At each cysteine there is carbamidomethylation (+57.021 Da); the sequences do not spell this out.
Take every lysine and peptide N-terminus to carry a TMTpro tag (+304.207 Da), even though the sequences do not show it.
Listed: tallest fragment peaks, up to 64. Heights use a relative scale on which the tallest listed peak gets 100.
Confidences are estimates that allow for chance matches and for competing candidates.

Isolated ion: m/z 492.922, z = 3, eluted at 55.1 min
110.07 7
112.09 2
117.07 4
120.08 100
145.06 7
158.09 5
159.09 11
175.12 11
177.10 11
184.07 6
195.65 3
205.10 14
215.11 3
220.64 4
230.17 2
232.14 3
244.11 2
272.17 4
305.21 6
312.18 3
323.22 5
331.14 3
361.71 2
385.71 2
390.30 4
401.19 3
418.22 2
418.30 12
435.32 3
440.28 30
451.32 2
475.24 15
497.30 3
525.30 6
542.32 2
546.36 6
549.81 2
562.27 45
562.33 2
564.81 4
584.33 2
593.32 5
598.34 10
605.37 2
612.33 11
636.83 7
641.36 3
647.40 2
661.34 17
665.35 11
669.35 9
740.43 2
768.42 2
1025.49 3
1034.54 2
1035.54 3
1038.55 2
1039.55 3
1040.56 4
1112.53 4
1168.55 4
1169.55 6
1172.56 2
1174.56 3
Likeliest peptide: FGSGYVSGWGR
ID confidence: firm, 99%
Alternative assignments: none close
PTMs: only the fixed ones; Chemical formula: C62[13C]7H98N16[15N]2O18; Cleavages seen: 6 of 10; Neutral mass: 1475.744 Da
Identified fragments:
110.07 7 n/a
112.09 2 imm R-NH3
117.07 4 internal GS-CO
120.08 100 imm F
145.06 7 internal GS
158.09 5 y1-NH3
159.09 11 imm W
175.12 11 y1
177.10 11 n/a
184.07 6 n/a
195.65 3 n/a
205.10 14 n/a
215.11 3 y2-NH3
220.64 4 n/a
230.17 2 n/a
232.14 3 y2
244.11 2 internal GW
272.17 4 n/a
305.21 6 cleaved tag
312.18 3 n/a
323.22 5 n/a
331.14 3 internal SGW
361.71 2 n/a
385.71 2 n/a
390.30 4 n/a
401.19 3 y3-NH3
418.22 2 y3
418.30 12 n/a
435.32 3 n/a
440.28 30 n/a
451.32 2 n/a
475.24 15 y4
497.30 3 n/a
525.30 6 n/a
542.32 2 n/a
546.36 6 n/a
549.81 2 n/a
562.27 45 y5
562.33 2 n/a
564.81 4 n/a
584.33 2 n/a
593.32 5 n/a
598.34 10 n/a
605.37 2 n/a
612.33 11 n/a
636.83 7 n/a
641.36 3 n/a
647.40 2 n/a
661.34 17 y6
665.35 11 n/a
669.35 9 n/a
740.43 2 n/a
768.42 2 n/a
1025.49 3 n/a
1034.54 2 n/a
1035.54 3 n/a
1038.55 2 n/a
1039.55 3 n/a
1040.56 4 n/a
1112.53 4 n/a
1168.55 4 n/a
1169.55 6 n/a
1172.56 2 n/a
1174.56 3 n/a

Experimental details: Sample: Homo sapiens. Cleavage enzyme: trypsin. Instrument: Orbitrap Exploris 480, HCD.